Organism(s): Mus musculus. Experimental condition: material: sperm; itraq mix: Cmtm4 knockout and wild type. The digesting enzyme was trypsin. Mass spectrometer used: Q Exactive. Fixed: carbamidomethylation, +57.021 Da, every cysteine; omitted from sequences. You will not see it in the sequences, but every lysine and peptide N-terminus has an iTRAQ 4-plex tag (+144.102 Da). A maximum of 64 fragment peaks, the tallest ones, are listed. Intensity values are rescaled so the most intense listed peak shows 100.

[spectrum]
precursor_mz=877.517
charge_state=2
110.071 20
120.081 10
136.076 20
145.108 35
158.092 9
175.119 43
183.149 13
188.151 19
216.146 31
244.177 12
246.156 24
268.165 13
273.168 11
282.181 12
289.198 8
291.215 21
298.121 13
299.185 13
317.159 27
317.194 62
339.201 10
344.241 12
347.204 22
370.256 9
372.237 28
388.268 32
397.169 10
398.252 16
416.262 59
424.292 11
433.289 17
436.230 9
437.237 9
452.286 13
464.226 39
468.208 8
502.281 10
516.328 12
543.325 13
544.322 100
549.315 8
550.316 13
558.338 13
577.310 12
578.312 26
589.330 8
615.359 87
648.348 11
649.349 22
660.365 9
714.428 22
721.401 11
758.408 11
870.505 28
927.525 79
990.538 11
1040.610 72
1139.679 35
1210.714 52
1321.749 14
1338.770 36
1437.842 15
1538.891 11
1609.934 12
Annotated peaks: 175.119: y1 +R | 246.156: y2 +A | 347.204: y3 +T | 589.330: y5 +LE | 660.365: y6 +A | 870.505: y8 +PL | 927.525: y9 +G | 1040.610: y10 +L | 1139.679: y11 +V | 1210.714: y12 +A | 1338.770: y13 +Q | 1437.842: y14 +V | 1538.891: y15 +T | 216.146: b1 +A | 317.194: b2 +T | 416.262: b3 +V | 544.322: b4 +Q | 615.359: b5 +A | 714.428: b6 +V | 158.092: y1-NH3 | 1321.749: y13-NH3 | 299.185: b2-H2O | 398.252: b3-H2O | 188.151: a1 | 289.198: a2 | 388.268: a3 | 516.328: a4 | 268.165: LGP internal | 282.181: PLA internal | 339.201: GPLA internal | 145.108: whole tag
Top hit: ATVQAVLGPLALETAR
Match confidence: firm, 99%
Modifications: only the fixed ones | Molecular formula: C75[13C]3H136N21[15N]O23 | Calculated mass: 1753.0220 Da | Matched intensity: 67% | Bonds covered: 13 of 15 | Precursor neutral mass: 1753.019 Da